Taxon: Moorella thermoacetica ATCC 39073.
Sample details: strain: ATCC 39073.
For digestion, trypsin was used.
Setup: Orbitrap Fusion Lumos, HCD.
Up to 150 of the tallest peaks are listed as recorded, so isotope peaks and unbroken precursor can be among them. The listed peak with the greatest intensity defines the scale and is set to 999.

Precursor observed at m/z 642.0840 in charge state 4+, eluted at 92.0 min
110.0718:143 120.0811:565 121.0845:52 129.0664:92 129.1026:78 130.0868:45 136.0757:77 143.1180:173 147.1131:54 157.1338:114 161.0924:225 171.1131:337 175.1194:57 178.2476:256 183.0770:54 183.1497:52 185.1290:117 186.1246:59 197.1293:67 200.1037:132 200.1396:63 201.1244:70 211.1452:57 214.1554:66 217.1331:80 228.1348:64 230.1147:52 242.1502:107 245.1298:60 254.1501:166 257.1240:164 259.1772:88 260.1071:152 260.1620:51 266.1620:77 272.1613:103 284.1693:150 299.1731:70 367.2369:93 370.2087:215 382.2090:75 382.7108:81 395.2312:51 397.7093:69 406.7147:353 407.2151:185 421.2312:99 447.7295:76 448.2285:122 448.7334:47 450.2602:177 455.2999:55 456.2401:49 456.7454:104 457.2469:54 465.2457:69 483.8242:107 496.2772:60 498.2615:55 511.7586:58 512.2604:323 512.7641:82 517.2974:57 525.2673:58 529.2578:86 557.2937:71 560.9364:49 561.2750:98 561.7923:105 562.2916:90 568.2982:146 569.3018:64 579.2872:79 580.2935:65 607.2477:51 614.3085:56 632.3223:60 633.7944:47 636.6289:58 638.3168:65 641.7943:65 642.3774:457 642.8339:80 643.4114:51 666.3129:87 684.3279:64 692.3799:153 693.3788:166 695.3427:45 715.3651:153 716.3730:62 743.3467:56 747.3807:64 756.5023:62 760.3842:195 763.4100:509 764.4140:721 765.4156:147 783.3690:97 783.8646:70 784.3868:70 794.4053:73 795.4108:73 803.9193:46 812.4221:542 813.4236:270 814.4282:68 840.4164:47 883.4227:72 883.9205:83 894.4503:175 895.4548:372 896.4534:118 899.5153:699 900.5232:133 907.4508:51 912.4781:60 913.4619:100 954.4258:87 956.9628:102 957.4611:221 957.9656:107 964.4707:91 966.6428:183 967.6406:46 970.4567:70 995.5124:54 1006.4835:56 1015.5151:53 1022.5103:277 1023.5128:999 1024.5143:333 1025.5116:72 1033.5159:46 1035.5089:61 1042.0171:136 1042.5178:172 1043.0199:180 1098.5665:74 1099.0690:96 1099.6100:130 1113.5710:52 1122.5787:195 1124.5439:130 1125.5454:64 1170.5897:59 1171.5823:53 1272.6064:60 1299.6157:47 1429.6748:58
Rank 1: LGAQLGIFSLHEEGPGFPFFHHK, confident
Modified residues: none; Molecular formula: C123H173N31O30; Theoretical neutral mass: 2564.2965 Da; Precursor mass error: +4.1 ppm; Matched intensity: 33%; Cleavages seen: 17 of 22; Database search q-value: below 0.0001; Precursor neutral mass: 2564.307 Da
Matched peaks:
  147.11 y1 +K
  284.17 y2 +H
  421.23 y3 +H
  568.30 y4 +F
  715.37 y5 +F
  812.42 y6 +P
  406.71 y6++
  1113.57 y9 +PGF
  557.29 y9++
  1170.59 y10 +G
  1299.62 y11 +E
  783.37 y13++ +HE
  883.42 y15++ +SL
  956.96 y16++ +F
  638.32 y16+++
  1042.02 y18++ +GI
  1098.57 y19++ +L
  171.11 b2 +LG
  242.15 b3 +A
  370.21 b4 +Q
  803.92 b16++
  129.10 y1-H2O
  130.09 y1-NH3
  266.16 y2-H2O
  1033.52 y18-NH3++
  143.12 a2
  214.16 a3
  257.12 int GAQ
  299.17 int QLG
  529.26 int PFFH
  666.31 int PFFHH
  110.07 immonium H
  120.08 immonium F
  121.08 immonium F isotope
  407.22 y6++ isotope
  569.30 y4 isotope
  716.37 y5 isotope
  783.86 y13++ isotope
  813.42 y6 isotope
  814.43 y6 2nd isotope
  883.92 y15++ isotope
  957.46 y16++ isotope
  957.97 y16++ 2nd isotope
  1042.52 y18++ isotope
  1043.02 y18++ 2nd isotope
  1099.07 y19++ isotope